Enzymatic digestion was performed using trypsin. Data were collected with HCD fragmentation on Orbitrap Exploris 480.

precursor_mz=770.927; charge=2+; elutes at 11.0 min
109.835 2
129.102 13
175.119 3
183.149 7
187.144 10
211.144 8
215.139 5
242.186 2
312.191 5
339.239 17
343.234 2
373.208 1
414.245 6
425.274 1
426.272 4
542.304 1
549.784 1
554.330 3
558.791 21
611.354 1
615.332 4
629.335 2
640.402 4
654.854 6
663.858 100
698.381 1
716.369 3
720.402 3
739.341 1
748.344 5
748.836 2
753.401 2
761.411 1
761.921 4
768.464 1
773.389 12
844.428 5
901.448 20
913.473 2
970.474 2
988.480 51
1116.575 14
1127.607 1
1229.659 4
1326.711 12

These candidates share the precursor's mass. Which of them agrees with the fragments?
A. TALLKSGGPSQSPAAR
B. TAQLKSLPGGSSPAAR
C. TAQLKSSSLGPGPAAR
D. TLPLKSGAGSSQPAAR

Answer: D (TLPLKSGAGSSQPAAR). For the b and y ions, the match counts are 6 for A, 4 for B, 4 for C and 22 for D.

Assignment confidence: 99%
Peak identities:
y1+: 175.12
y4+: 414.25
y5+: 542.30
y6+: 629.34
y7+: 716.37
y8+: 773.39
y9+: 844.43
y10+: 901.45
y11+: 988.48
y12+: 1116.58
y12++: 558.79
y13+: 1229.66
y13++: 615.33
y14+: 1326.71
y14++: 663.86
y15++: 720.40
b2+: 215.14
b3+: 312.19
b4+: 425.27
b6+: 640.40
b8+: 768.46
b12+: 1127.61
y11-H2O+: 970.47
y12-H2O++: 549.78
y14-H2O++: 654.85
a2+: 187.14
precursor-H2O++: 761.92
LP-CO internal: 183.15
LP internal: 211.14
LK internal: 242.19
PLK internal: 339.24
PLKS internal: 426.27
PLKSGA internal: 554.33